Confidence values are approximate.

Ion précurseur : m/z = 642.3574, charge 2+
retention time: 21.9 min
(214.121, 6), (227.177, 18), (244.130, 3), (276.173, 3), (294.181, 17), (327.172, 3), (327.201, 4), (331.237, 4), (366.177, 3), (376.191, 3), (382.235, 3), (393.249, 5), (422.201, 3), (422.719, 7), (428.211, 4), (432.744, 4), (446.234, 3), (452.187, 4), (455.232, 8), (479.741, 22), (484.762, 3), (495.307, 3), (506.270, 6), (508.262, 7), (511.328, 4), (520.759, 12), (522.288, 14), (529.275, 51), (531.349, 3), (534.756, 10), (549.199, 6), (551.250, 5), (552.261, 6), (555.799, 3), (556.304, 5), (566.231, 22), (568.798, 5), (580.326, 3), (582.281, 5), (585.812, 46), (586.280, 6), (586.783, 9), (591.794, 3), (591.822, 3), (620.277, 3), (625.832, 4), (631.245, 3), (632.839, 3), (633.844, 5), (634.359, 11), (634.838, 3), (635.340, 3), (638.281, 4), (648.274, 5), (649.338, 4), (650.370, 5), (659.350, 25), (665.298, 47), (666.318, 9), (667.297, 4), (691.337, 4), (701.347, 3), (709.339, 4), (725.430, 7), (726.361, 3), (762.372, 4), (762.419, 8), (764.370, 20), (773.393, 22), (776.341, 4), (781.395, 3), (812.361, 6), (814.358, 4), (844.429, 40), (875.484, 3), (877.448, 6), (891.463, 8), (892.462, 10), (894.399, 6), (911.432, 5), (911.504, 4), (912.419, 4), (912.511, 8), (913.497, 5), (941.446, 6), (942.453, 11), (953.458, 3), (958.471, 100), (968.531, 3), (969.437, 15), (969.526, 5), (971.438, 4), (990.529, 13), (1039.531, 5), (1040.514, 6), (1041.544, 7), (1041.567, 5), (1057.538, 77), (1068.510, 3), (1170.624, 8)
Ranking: {"ILVNANHEVFK": "very high"}
Modified residues: none
Intensity explained: 55%
Observed mass: 1282.700 Da
Stretches of unproven order: F10-K11
Fragment matches:
ion	m/z
b2	227.177
y2	294.181
internal-LVN	327.201
internal-HEV	366.177
y3	393.249
y7^2	422.719
b8^2	446.234
internal-ANHE	452.187
y8^2	479.741
b5	511.328
y9-NH3^2	520.759
y4	522.288
y9^2	529.275
y10^2	585.812
prec-NH3^2	633.844
y5	659.350
b7	762.419
y6	773.393
y7	844.429
b8	891.463
y8-NH3	941.446
y8	958.471
b9	990.529
y9-H2O	1039.531
y9-NH3	1040.514
y9	1057.538
y10	1170.624

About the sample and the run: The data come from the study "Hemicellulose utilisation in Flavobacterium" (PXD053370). The sample was obtained from Flavobacterium sp. F52. Digestion enzyme: trypsin. MS used: Orbitrap Fusion.